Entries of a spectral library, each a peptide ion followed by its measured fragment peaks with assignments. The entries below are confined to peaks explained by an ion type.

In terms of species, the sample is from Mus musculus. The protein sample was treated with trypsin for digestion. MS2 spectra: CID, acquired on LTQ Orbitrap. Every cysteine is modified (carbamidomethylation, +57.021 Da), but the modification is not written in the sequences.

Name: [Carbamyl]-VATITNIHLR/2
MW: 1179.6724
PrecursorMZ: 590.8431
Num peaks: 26
175.118 3 y(1)
214.118 3 b(2)
288.202 18 y(2)
297.155 38 b(3)-H2O
315.165 9 b(3)
377.222 4 y(6)++
410.239 41 b(4)-H2O
425.261 42 y(3)
428.249 6 b(4)
433.763 5 y(7)++
475.281 5 y(8)-H2O++
484.286 34 y(8)++
510.799 16 y(9)-H2O++
519.804 47 y(9)++
529.296 9 b(5)
538.344 14 y(4)
581.836 59 p-H2O++
582.324 27 p-NH3++
652.386 27 y(5)
753.433 100 y(6)
756.422 15 b(7)
866.517 24 y(7)
893.478 16 b(8)
967.563 10 y(8)
1006.563 14 b(9)
1038.598 3 y(9)
Certainty: fairly high, 90%

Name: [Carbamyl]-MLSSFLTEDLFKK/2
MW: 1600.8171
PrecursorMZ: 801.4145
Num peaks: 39
275.207 4 y(2)
288.137 19 b(2)
357.158 12 b(3)-H2O
375.169 15 b(3)
422.275 15 y(3)
444.190 15 b(4)-H2O
535.359 67 y(4)
570.817 8 y(9)++
591.258 81 b(5)-H2O
605.327 4 y(10)-H2O++
614.333 22 y(10)++
632.374 4 y(5)-H2O
648.843 8 y(11)-H2O++
650.385 52 y(5)
657.848 60 y(11)++
705.385 10 y(12)-H2O++
714.390 83 y(12)++
719.359 5 b(12)-H2O++
722.352 15 b(6)
761.418 4 y(6)-H2O
779.427 30 y(6)
792.408 21 p-H2O++
792.899 62 p-NH3++
805.388 4 b(7)-H2O
823.398 8 b(7)
862.464 6 y(7)-H2O
880.473 100 y(7)
934.430 14 b(8)-H2O
975.548 10 y(8)-H2O
993.557 85 y(8)
1049.454 4 b(9)-H2O
1122.615 4 y(9)-H2O
1140.624 56 y(9)
1180.548 6 b(10)
1209.645 4 y(10)-H2O
1227.656 43 y(10)
1296.680 4 y(11)-H2O
1314.688 40 y(11)
1427.773 6 y(12)
Certainty: fairly high, 90%